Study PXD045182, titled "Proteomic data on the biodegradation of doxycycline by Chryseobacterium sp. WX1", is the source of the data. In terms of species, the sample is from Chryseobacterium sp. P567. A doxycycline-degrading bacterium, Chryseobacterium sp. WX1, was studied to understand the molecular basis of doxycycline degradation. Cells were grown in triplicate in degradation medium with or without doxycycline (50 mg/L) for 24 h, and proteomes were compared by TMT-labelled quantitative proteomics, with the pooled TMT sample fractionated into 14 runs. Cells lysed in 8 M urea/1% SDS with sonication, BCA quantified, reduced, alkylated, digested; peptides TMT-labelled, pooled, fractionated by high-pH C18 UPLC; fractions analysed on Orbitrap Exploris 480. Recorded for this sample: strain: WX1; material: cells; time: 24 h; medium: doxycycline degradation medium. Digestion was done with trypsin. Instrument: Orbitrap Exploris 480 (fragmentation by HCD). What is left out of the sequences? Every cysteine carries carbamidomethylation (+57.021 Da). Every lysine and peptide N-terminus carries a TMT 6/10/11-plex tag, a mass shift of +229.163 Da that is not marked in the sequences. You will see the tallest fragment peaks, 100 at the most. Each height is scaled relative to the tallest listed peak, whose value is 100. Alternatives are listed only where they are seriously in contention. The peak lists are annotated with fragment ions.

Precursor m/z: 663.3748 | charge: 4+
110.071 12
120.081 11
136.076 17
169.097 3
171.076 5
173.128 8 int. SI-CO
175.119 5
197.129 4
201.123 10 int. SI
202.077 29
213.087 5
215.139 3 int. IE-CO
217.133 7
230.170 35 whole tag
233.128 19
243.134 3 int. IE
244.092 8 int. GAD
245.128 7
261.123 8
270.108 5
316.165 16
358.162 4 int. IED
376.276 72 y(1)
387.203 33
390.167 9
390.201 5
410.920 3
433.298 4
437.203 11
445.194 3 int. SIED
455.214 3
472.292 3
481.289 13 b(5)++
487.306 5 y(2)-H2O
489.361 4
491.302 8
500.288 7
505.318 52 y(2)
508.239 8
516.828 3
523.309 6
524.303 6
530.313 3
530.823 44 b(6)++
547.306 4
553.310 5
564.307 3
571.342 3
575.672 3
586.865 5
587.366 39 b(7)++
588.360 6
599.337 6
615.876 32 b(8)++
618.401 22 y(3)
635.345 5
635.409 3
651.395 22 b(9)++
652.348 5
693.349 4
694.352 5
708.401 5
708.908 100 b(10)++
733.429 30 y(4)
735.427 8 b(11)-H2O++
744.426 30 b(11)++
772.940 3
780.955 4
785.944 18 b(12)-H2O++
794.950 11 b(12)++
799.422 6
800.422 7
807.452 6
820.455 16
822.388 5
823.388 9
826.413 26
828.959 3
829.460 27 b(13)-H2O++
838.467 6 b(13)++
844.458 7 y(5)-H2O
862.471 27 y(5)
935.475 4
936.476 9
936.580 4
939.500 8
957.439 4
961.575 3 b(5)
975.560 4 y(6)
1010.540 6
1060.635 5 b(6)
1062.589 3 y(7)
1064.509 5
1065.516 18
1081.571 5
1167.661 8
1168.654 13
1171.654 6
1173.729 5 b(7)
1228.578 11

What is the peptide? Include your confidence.
KTGSEVIGADATSIEDLEK
Reliability: 99%

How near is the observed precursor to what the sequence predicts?
We calculate m/z 663.3743, so the error is +0.7 ppm.

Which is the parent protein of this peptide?
Enoyl-[acyl-carrier-protein] reductase [NADH] (EG352_01760, A0A1Z3VZE7, Chryseobacterium indologenes), residues 57 to 75; number of other genes with the same peptide: 3.